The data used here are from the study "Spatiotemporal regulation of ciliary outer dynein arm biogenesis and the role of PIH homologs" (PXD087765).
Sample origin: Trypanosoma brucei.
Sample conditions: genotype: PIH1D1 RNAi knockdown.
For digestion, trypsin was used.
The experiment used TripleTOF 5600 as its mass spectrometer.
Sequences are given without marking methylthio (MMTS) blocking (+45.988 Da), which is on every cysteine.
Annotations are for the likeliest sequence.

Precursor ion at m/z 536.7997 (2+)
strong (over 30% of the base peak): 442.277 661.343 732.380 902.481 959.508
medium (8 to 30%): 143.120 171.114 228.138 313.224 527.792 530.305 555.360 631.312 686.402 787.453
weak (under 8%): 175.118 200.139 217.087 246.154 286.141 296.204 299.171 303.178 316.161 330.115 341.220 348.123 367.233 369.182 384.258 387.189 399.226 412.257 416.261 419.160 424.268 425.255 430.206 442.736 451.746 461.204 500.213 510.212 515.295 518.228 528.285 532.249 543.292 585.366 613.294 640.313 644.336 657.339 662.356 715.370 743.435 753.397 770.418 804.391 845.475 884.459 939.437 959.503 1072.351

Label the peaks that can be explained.
y1 = 175.118, y2 = 246.154, y3 = 303.178, y4 = 416.261, y5 = 530.305, y6 = 661.343, y7 = 732.380, y8 = 845.475, y9 = 902.481, y9++ = 451.746, y10 = 959.508, b2 = 171.114, b3 = 228.138, b4 = 341.220, b5 = 412.257, b6 = 543.292, b7 = 657.339, b8 = 770.418, y4-NH3 = 399.226, y7-NH3 = 715.370, b7-NH3 = 640.313, b8-NH3 = 753.397, a2 = 143.120, a3 = 200.139, a4 = 313.224, a5 = 384.258, a6 = 515.295, precursor-H2O++ = 527.792, precursor-NH3++ = 528.285, GGLA internal = 299.171, LAMN internal = 430.206, y6 iso1 = 662.356

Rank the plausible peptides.
#1 LGGLAMNIGAR	secure

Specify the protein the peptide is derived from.
C2 domain-containing protein (Tb11.02.1630, Q386A0), residues 726 to 736.

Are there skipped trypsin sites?
None.